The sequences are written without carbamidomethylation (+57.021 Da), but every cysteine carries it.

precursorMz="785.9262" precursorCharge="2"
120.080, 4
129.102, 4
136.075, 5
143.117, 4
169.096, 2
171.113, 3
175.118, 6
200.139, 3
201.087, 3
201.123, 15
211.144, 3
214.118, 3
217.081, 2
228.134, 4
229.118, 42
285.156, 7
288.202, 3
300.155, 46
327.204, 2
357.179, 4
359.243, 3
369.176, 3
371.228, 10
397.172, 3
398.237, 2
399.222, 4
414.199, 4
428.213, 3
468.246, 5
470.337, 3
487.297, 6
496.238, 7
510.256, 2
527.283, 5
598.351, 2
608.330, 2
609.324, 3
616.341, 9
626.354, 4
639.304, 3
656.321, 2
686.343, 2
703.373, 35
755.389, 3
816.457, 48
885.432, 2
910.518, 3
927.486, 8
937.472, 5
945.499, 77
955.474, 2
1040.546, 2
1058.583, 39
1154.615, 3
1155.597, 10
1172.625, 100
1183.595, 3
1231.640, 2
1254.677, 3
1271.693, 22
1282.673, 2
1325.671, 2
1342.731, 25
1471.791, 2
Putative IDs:
* VEAVNLELSEQALR, probability 99%
Mods: none
Formula: C67H115N19O24
Calculated monoisotopic mass: 1569.8362 Da
Mass error: +1.0 ppm
Matched intensity: 88%
Bonds covered: 12 of 13
Protein: P-type sodium-transporting ATPase4 (TGME49_278660, S8EPT0)
Measured neutral mass: 1569.838 Da
What each peak is: 175.118 -> y1 | 288.202 -> y2 | 359.243 -> y3 | 487.297 -> y4 | 616.341 -> y5 | 703.373 -> y6 | 816.457 -> y7 | 945.499 -> y8 | 1058.583 -> y9 | 1172.625 -> y10 | 1271.693 -> y11 | 1342.731 -> y12 | 229.118 -> b2 | 300.155 -> b3 | 399.222 -> b4 | 626.354 -> b6 | 755.389 -> b7 | 686.343 -> y6-NH3 | 927.486 -> y8-H2O | 1154.615 -> y10-H2O | 1155.597 -> y10-NH3 | 1254.677 -> y11-NH3 | 496.238 -> b5-NH3 | 609.324 -> b6-NH3 | 201.123 -> a2 | 371.228 -> a4 | 598.351 -> a6 | 143.117 -> int. AV-CO | 171.113 -> int. AV | 200.139 -> int. NL-CO | 201.087 -> int. EA | 214.118 -> int. VN | 217.081 -> int. SE | 228.134 -> int. NL | 285.156 -> int. AVN | 327.204 -> int. VNL | 357.179 -> int. NLE | 398.237 -> int. AVNL | 414.199 -> int. EAVN

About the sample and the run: The sample comes from Toxoplasma gondii ME49. Conditions of this sample: strain: ME49; extract: in-gel tryptic digest. Enzyme used for proteolysis: trypsin. The mass spectrometer used for acquisition was Orbitrap Eclipse.